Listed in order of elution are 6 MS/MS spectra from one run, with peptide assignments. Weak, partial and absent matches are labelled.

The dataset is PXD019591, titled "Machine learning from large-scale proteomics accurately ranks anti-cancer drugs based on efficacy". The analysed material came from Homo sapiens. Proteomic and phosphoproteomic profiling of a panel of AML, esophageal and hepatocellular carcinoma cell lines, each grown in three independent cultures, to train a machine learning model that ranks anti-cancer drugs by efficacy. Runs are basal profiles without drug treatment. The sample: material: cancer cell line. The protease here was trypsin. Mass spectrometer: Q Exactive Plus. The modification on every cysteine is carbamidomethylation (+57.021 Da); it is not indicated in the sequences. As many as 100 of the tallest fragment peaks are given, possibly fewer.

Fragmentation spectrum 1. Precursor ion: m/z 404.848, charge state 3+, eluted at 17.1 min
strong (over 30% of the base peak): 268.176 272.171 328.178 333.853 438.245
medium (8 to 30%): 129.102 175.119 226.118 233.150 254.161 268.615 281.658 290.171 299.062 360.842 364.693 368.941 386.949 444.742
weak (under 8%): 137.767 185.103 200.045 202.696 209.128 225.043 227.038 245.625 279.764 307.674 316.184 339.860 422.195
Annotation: {"y1+ +R": 175.12, "y2+ +P": 272.17, "y4++ +PS[Phospho]": 268.62, "y2-H2O+": 254.16, "y4-H3PO4+": 438.25, "b2-NH3+": 268.18, "b5-H3PO4++": 290.17, "b7-H3PO4++": 422.20, "internal PQ": 226.12}
ID: KRPQS[Phospho]PS[Phospho]PR - 90%
Monoisotopic mass: 1211.5213 Da; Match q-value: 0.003; Source protein: Protein SCAF11 (SCAF11, Q99590)

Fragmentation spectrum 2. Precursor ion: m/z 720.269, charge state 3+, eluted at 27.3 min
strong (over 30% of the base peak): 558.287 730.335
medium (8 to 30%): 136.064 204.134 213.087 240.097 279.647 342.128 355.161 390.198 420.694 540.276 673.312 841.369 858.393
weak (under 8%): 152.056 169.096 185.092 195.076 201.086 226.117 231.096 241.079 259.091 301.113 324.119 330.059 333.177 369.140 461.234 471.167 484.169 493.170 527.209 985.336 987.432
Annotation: {"y2+ +GK": 204.13, "y3+ +E": 333.18, "y4+ +G": 390.20, "y5+ +A": 461.23, "y6+ +P": 558.29, "y6++": 279.65, "y7+ +D": 673.31, "y8+ +G": 730.34, "y9+ +Q": 858.39, "y10+ +E": 987.43, "b2+ +ET": 231.10, "y6-H2O+": 540.28, "y9-NH3+": 841.37, "y9-H2O++": 420.69, "b2-H2O+": 213.09, "b3-H2O+": 342.13, "b4-H2O+": 471.17, "internal PA": 169.10, "internal AE": 201.09, "internal PAG": 226.12, "internal EE-H2O": 241.08, "internal EE": 259.09, "internal QGD": 301.11, "internal PAGE": 355.16}
ID: ETEEQDS[Phospho]DSAEQGDPAGEGK - 55% or ETEEQDSDS[Phospho]AEQGDPAGEGK - 40%
These differ only in where the modification sits.
Source protein: Tripartite motif-containing protein 16 (TRIM16, O95361)

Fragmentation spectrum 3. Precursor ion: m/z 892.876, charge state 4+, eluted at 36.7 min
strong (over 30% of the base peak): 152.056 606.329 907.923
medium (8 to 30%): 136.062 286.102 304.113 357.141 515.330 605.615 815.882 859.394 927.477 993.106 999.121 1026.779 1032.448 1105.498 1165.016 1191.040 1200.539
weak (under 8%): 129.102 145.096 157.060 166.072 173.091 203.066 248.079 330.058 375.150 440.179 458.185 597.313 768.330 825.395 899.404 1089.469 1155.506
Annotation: {"y4+": 515.33, "y8+": 927.48, "y10++ +QR": 606.33, "y14++": 815.88, "y15++ +S": 859.39, "y16++ +P": 907.92, "y16+++": 605.62, "b2+ +SD": 203.07, "b3+ +T": 304.11, "b4+ +A": 375.15, "y10-H2O++": 597.31, "y16-NH3++": 899.40, "y21-H3PO4++": 1165.02, "y22-H3PO4++": 1200.54, "b3-H2O+": 286.10, "b4-H2O+": 357.14, "b5-H2O+": 458.19, "internal TA-CO": 145.10, "internal TA": 173.09}
ID: SDTATGGESAGHATS[Phospho]SQEPSGCSDQRPAEDLNIR - 35% or SDTATGGESAGHATSS[Phospho]QEPSGCSDQRPAEDLNIR - 30% or SDTATGGESAGHAT[Phospho]SSQEPSGCSDQRPAEDLNIR - 20%
These differ only in where the modification sits.
Source protein: UBX domain-containing protein 4 (UBXN4, Q92575)

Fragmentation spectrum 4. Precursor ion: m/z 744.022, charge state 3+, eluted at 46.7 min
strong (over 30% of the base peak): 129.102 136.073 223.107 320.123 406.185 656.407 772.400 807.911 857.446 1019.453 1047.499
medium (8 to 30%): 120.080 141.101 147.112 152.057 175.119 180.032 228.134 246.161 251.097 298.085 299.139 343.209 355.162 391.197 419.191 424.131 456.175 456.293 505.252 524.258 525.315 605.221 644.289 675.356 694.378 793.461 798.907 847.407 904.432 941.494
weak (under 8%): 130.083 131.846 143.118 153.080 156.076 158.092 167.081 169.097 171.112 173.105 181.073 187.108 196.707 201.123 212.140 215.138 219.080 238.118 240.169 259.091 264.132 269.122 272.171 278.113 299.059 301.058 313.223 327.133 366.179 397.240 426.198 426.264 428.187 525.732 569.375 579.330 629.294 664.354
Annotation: {"y1+ +R": 175.12, "y2+ +A": 246.16, "y3+ +P": 343.21, "y4+ +L": 456.29, "y5+ +I": 569.38, "y6+ +S": 656.41, "y7+ +H": 793.46, "y7++": 397.24, "y9++ +KQ": 525.32, "y11++ +YD": 664.35, "y13++ +SE": 772.40, "y14++ +A": 807.91, "y15++ +V": 857.45, "y1-NH3+": 158.09, "y14-H2O++": 798.91, "y17-H3PO4++": 941.49, "b3-H3PO4+": 320.12, "b4-H3PO4+": 419.19, "b18-H2O++": 1019.45, "a2+": 223.11, "internal PA-CO": 141.10, "internal VA-CO": 143.12, "internal PA": 169.10, "internal VA": 171.11, "internal SI": 201.12, "immonium Y": 136.07}
ID: SYS[Phospho]VVASEYDKQHSILPAR - 98%
Monoisotopic mass: 2229.0467 Da; Source protein: E3 ubiquitin-protein ligase MYCBP2 (MYCBP2, O75592)

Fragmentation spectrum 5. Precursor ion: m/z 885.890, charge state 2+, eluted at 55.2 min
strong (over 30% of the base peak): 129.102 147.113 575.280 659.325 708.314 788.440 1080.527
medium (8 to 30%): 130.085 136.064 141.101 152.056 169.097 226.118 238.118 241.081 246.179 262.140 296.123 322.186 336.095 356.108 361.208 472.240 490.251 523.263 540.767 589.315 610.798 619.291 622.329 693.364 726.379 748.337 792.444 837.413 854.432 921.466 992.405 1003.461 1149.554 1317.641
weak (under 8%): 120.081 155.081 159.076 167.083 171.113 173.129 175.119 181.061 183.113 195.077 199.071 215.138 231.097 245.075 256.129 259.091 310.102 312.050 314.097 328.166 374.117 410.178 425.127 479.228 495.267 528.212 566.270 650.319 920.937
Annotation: no assignments
ID: no peptide assigned

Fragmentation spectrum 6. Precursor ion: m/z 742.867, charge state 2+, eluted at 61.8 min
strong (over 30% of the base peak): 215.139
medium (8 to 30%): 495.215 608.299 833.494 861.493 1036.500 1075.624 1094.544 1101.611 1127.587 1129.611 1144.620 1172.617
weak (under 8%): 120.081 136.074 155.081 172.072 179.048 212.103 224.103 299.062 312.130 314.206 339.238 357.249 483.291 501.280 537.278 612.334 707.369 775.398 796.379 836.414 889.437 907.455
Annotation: no assignments
ID: no reliable match